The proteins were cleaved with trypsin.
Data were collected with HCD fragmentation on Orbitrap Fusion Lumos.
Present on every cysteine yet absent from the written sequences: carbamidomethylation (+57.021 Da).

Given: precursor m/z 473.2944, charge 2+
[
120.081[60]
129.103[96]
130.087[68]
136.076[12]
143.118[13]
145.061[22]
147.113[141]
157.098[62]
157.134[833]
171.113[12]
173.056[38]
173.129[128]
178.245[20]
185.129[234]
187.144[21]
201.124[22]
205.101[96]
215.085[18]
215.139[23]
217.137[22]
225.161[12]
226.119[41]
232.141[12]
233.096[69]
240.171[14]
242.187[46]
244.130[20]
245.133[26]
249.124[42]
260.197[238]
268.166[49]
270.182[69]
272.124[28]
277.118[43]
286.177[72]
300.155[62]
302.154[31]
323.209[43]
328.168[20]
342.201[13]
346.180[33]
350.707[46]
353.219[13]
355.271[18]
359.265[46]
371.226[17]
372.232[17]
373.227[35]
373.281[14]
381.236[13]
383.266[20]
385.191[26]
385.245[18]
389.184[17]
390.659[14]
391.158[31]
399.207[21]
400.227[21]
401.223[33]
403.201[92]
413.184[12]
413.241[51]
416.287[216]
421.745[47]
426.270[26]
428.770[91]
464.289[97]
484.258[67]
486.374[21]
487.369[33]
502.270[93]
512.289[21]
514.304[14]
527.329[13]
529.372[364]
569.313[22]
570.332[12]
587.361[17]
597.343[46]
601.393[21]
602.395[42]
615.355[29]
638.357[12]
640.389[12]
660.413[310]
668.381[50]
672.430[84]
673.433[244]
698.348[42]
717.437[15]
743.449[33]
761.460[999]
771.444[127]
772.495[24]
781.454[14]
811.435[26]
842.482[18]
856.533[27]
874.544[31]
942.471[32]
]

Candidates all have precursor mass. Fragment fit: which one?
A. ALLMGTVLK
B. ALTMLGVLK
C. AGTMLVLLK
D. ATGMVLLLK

B = ALTMLGVLK. b and y ion matches: 7 for A, 11 for B, 4 for C and 5 for D.

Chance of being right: 0.99
Peaks accounted for:
- y1-H2O, 129.103
- y1-NH3, 130.087
- int LG-CO, 143.118
- y1, 147.113
- int GV, 157.098
- a2, 157.134
- int LG, 171.113
- b2, 185.129
- int LT-CO, 187.144
- int TM-CO, 205.101
- int TM-H2O, 215.085
- int LT, 215.139
- int ML-CO, 217.137
- int TM, 233.096
- y2-H2O, 242.187
- int ML, 245.133
- y2, 260.197
- b3-H2O, 268.166
- int LGV, 270.182
- b3, 286.177
- int MLG, 302.154
- int LTM-H2O, 328.168
- int LTM, 346.180
- y3, 359.265
- y7-H2O²⁺, 372.232
- y7²⁺, 381.236
- int LGVL, 383.266
- b4-H2O, 399.207
- int MLGV, 401.223
- int TMLG, 403.201
- y4, 416.287
- y8-H2O²⁺, 428.770
- precursor-H2O²⁺, 464.289
- b5-H2O, 512.289
- y5, 529.372
- b6-H2O, 569.313
- y6, 660.413
- b7-H2O, 668.381
- y7-H2O, 743.449
- y7, 761.460
- y8-H2O, 856.533
- y8, 874.544
Another precursor seems to contribute: DGVADLIIK (2+, m/z 472.28): b2 173.056, b3 272.124, y3 373.281, y5 601.393, y6 672.430